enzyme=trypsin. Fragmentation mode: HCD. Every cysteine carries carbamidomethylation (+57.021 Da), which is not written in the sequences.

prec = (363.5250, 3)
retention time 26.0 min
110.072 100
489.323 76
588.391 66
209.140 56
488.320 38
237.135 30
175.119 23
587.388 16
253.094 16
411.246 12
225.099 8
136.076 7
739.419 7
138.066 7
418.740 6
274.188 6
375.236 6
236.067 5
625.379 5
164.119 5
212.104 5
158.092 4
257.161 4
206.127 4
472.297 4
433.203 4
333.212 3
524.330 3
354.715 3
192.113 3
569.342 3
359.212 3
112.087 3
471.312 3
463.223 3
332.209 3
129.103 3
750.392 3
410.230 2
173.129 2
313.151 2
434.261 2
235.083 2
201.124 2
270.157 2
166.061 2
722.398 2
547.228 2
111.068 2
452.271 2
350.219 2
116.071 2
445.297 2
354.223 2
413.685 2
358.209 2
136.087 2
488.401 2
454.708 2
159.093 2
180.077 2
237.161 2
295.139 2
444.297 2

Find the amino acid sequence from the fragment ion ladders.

Given a precursor m/z of 363.5250 and a charge of 3+, the neutral mass equals 1087.553 Da.

y series, reading in from the C-terminus, initial value water plus a proton (19.018):
y1 175.119: +156.101 = R
y2 274.188: +99.069 = V
y3 411.246: +137.058 = H
y4 524.330: +113.084 = L/I
y5 625.379: +101.049 = T
y6 739.419: +114.040 = N
Last y ion to whole peptide (MH+): 349.14 = a gap that could be W + Y

These steps get as far as (349.14 Da)NTLHVR, leaving the gaps open. Read L as L or I.

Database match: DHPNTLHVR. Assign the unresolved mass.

Gap 349.14 -> DHP (349.139)
Peptide mass: 1087.552 Da (calculated).

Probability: 99%
Peak annotations:
110.072	imm. H
112.087	imm. R-NH3
158.092	y1-NH3
175.119	y1
206.127	y3^2+
225.099	a2
235.083	b2-H2O
253.094	b2
257.161	y2-NH3
274.188	y2
295.139	int(PNT-H2O)
313.151	int(PNT)
350.219	int(LHV)
410.230	y7-NH3^2+
411.246	y3
418.740	y7^2+
524.330	y4
547.228	b5-H2O
625.379	y5
722.398	y6-NH3
739.419	y6